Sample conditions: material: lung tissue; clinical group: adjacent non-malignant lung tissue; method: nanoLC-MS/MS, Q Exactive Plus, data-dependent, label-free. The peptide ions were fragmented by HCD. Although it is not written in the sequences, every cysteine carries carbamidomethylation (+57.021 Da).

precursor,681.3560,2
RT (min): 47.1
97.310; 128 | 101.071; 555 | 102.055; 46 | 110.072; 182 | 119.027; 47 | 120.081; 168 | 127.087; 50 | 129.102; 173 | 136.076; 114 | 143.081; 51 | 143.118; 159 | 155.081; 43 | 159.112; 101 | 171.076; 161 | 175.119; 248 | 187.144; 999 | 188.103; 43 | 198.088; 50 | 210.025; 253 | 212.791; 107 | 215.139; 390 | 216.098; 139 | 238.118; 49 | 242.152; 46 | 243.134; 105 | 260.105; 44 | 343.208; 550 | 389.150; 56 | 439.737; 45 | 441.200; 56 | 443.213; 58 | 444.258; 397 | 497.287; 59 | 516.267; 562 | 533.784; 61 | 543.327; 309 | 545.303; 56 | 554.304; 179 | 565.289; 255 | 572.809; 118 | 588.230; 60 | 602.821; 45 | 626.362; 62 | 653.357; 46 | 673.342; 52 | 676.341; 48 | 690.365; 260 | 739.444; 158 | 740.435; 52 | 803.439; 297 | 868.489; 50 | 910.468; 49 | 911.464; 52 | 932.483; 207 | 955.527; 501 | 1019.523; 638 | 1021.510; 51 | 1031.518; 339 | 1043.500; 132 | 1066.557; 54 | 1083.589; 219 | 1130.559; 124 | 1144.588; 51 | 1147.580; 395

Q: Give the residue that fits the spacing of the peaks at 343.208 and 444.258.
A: The difference is 101.050, which corresponds to threonine (T), residue mass 101.048.

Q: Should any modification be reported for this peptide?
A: Yes, it bears oxidation on M7.

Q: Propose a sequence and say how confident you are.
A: TLQSELM[+15.9949]VTPAR
ID confidence: 0.99
Lower-ranked matches: n/a

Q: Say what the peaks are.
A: 187.144 is a2, 1019.523 is b9, 101.071 is immonium Q, 343.208 is y3, 955.527 is y9-CH4SO, 444.258 is y4, 1147.580 is y10, 215.139 is b2, 543.327 is y5, 803.439 is y7, 690.365 is y6, 565.289 is y10-H2O^2, 175.119 is y1, 932.483 is y8, 739.444 is y7-CH4SO, 216.098 is internal QS, 1130.559 is y10-NH3, 243.134 is internal EL, 626.362 is y6-CH4SO, 673.342 is y6-NH3, 198.088 is internal QS-H2O, 868.489 is y8-CH4SO, 102.055 is immonium E, 242.152 is internal LQ, 188.103 is internal QS-CO

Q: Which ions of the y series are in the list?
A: y1, y3, y4, y5, y6, y7, y8 and y10.